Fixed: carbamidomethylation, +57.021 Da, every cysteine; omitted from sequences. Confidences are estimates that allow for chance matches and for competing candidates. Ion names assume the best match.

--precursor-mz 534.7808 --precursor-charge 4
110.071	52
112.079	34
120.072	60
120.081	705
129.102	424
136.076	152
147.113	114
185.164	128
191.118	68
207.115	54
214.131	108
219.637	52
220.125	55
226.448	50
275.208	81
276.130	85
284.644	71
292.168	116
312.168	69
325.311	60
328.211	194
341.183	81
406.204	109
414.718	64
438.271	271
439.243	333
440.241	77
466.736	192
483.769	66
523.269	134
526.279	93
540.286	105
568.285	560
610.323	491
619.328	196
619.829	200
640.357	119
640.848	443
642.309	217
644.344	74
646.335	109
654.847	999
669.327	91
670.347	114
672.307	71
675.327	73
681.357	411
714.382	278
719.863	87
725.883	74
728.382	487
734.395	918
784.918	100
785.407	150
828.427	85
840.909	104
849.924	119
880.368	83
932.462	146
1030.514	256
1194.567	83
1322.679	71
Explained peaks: y1 = 147.113, y2 = 275.208, y3 = 438.271, y3++ = 219.637, y5 = 610.323, y6 = 681.357, y6++ = 341.183, y7 = 828.427, y7++ = 414.718, y13++ = 734.395, y14++ = 784.918, b2 = 214.131, b4 = 439.243, b4++ = 220.125, b5 = 568.285, b5++ = 284.644, b6 = 669.327, b11++ = 619.328, b12++ = 654.847, b13++ = 728.382, b16++ = 849.924, y1-H2O = 129.102, y7-NH3++ = 406.204, y13-NH3++ = 725.883, b5-NH3++ = 276.130, b12-NH3++ = 646.335, b13-NH3++ = 719.863, YK internal = 292.168, PARPFA internal = 640.357, immonium F = 120.081, immonium Y = 136.076, b11++ isotope = 619.829
Peptide: RGPQETPARPFAFAGDYKK
Assignment confidence: high
Molecular formula: C97H146N28O27; Matched intensity: 69%; Bond coverage: 11 of 18; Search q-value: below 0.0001; Source protein: Transmembrane protein (TGME49_313080, A0A125YIQ9); Position in protein: 434-452; Protein's organism: Toxoplasma gondii; Neutral mass: 2135.094 Da

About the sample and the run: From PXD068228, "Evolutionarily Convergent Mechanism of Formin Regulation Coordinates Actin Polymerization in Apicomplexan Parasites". The sample analysed here came from Toxoplasma gondii ME49. Recorded for this sample: strain: ME49; extract: in-gel tryptic digest. Proteolysis: trypsin. Instrument for these spectra: Orbitrap Eclipse.